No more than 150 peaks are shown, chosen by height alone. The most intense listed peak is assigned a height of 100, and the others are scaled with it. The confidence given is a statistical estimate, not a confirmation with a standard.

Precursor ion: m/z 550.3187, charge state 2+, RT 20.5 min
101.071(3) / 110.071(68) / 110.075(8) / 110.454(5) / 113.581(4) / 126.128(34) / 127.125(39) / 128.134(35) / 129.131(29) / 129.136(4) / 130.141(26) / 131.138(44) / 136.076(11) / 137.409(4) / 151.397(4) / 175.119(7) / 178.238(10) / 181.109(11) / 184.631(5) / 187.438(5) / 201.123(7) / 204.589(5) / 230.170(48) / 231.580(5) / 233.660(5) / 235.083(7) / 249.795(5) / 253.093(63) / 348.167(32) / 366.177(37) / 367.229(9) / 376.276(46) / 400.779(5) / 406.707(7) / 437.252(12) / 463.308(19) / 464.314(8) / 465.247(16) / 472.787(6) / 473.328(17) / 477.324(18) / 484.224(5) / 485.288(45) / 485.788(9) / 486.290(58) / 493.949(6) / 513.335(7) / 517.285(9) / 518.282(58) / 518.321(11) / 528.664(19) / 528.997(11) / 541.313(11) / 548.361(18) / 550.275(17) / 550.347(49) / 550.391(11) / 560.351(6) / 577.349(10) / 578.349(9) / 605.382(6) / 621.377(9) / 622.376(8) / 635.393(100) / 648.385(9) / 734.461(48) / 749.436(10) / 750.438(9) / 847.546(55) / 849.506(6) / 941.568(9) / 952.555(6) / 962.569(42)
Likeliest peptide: HDLVSATK[TMT6plex]
ID confidence: near certain
Modifications: a TMT 6/10/11-plex tag on K8; Theoretical neutral mass: 1098.6236 Da; Backbone bonds with an ion: 7 of 7; Protein: Inter-alpha-trypsin inhibitor heavy chain 2 (ITIH2, A0ABI7Y5K4); Residues: 360-367; Species: Felis catus
Marked peaks: 110.071 (imm(H)) | 126.128 (reporter ion) | 127.125 (reporter ion) | 128.134 (reporter ion) | 129.131 (reporter ion) | 129.136 (reporter ion) | 130.141 (reporter ion) | 131.138 (reporter ion) | 230.170 (whole tag) | 235.083 (b2-H2O) | 253.093 (b2) | 348.167 (b3-H2O) | 366.177 (b3) | 376.276 (y1) | 437.252 (a4) | 465.247 (b4) | 472.787 (y7-H2O++) | 477.324 (y2) | 541.313 (prec-H2O++) | 548.361 (y3) | 635.393 (y4) | 734.461 (y5) | 847.546 (y6) | 962.569 (y7)

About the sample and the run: The sample analysed here came from Felis catus. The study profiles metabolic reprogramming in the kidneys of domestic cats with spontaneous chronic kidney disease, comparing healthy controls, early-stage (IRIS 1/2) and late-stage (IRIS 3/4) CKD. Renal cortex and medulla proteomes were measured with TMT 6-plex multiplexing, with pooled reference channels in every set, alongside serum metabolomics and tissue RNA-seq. Sample conditions: material: kidney medulla. Protease: trypsin. What were the spectra measured on? Orbitrap Fusion Lumos.